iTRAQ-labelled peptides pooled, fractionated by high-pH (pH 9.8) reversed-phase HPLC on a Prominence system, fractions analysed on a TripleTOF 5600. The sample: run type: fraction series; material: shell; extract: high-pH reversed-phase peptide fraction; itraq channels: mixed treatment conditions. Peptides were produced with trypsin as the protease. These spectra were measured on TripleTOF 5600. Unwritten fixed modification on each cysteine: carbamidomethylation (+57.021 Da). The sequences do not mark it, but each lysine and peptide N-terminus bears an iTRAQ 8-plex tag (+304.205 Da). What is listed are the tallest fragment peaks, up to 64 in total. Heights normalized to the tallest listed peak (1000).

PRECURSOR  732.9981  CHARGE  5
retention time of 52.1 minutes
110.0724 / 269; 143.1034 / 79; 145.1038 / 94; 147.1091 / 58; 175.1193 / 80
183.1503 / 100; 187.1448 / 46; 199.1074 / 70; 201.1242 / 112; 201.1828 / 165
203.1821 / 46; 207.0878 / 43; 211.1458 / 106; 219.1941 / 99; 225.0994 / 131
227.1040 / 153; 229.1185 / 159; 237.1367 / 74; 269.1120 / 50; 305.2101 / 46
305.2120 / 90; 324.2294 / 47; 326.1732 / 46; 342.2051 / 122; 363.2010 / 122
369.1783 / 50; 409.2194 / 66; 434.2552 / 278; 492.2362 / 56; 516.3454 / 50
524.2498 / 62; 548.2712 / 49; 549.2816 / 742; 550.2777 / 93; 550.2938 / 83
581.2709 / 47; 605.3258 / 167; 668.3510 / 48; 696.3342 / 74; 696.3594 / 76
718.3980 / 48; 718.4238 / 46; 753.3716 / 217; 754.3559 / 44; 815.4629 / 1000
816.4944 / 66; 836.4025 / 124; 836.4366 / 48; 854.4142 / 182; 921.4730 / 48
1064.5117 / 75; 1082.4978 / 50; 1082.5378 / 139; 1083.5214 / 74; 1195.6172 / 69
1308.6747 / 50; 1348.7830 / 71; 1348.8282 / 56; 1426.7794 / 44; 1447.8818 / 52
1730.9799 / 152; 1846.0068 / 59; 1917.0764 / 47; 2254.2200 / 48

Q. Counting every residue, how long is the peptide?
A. The peptide has 28 residues.

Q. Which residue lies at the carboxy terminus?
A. R, that is, arginine.

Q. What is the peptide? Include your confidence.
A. EDFGTIDILVHSLAN(+0.98)GPEVTKPLLETSR (90%)

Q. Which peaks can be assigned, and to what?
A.
Imm-H	110.0724
y(1)+	175.1193
int PL-CO	183.1503
int PE-CO	199.1074
int SL	201.1242
int HS-H2O	207.0878
int PL	211.1458
int HS	225.0994
int PE	227.1040
int ID	229.1185
int VH	237.1367
tag ion	305.2120
int PLL	324.2294
int PEV	326.1732
int IDI	342.2051
y(3)+	363.2010
int HSLA	409.2194
b(1)+	434.2552
y(4)+	492.2362
b(2)+	549.2816
y(5)+	605.3258
a(3)+	668.3510
b(3)+	696.3594
y(6)+	718.3980
b(4)+	753.3716
y(7)+	815.4629
b(5)-H2O+	836.4025
b(5)+	854.4142
b(7)-H2O+	1064.5117
b(7)+	1082.5378
b(8)+	1195.6172
b(9)+	1308.6747
y(9)+	1348.8282
y(10)+	1447.8818
y(13)+	1730.9799
y(14)+	1846.0068
y(15)+	1917.0764
y(18)+	2254.2200

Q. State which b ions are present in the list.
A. b1, b2, b3, b4, b5, b7, b8 and b9.

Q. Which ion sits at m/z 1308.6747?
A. It is b(9)+ at m/z 1308.6747: the first 9 residues (EDFGTIDIL), charge 1+.

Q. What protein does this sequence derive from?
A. Enoyl-[acyl-carrier-protein] reductase [NADH], chloroplastic (ENR1-3, D8KXZ8), residues 197 to 224; number of other genes with the same peptide: 3.